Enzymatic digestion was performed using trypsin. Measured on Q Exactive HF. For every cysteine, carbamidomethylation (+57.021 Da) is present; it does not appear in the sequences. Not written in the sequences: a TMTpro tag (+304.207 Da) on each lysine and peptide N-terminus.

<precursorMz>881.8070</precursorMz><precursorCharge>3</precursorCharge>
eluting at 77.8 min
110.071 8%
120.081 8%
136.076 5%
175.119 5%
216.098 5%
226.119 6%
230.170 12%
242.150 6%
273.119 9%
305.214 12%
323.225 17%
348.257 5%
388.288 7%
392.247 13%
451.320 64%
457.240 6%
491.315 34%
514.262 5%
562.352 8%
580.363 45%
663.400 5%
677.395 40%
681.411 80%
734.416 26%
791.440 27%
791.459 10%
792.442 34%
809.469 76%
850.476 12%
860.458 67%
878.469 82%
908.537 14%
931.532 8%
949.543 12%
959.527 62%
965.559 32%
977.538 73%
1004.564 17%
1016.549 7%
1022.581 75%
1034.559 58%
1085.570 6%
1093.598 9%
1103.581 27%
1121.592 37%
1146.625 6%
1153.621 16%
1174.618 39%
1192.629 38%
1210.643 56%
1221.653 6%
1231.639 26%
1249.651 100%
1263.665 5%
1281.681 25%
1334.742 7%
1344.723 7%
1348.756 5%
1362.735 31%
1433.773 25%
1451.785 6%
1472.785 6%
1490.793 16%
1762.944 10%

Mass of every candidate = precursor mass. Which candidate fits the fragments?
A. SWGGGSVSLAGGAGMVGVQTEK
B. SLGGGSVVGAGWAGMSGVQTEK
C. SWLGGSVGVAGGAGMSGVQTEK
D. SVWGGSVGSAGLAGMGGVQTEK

Best fit: D
Series b and y, matched ions: 8 for A, 9 for B, 7 for C and 25 for D.

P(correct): 0.99
Peak annotations: 216.098 = int GSA, 242.150 = int AGL, 273.119 = int GSAG, 305.214 = cleaved tag, 392.247 = b(1), 451.320 = y(1), 491.315 = b(2), 562.352 = y(2)-18, 580.363 = y(2), 663.400 = y(3)-18, 677.395 = b(3), 681.411 = y(3), 734.416 = b(4), 791.440 = b(5), 791.459 = y(4)-18, 792.442 = y(4)-17, 809.469 = y(4), 850.476 = a(6), 860.458 = b(6)-18, 878.469 = b(6), 908.537 = y(5), 949.543 = a(7), 959.527 = b(7)-18, 965.559 = y(6), 977.538 = b(7), 1004.564 = y(7)-18, 1016.549 = b(8)-18, 1022.581 = y(7), 1034.559 = b(8), 1093.598 = a(9), 1103.581 = b(9)-18, 1121.592 = b(9), 1153.621 = y(8), 1174.618 = b(10)-18, 1192.629 = b(10), 1210.643 = y(9), 1221.653 = a(11), 1231.639 = b(11)-18, 1249.651 = b(11), 1263.665 = y(10)-18, 1281.681 = y(10), 1334.742 = a(12), 1344.723 = b(12)-18, 1362.735 = b(12), 1433.773 = b(13), 1451.785 = y(12), 1472.785 = b(14)-18, 1490.793 = b(14)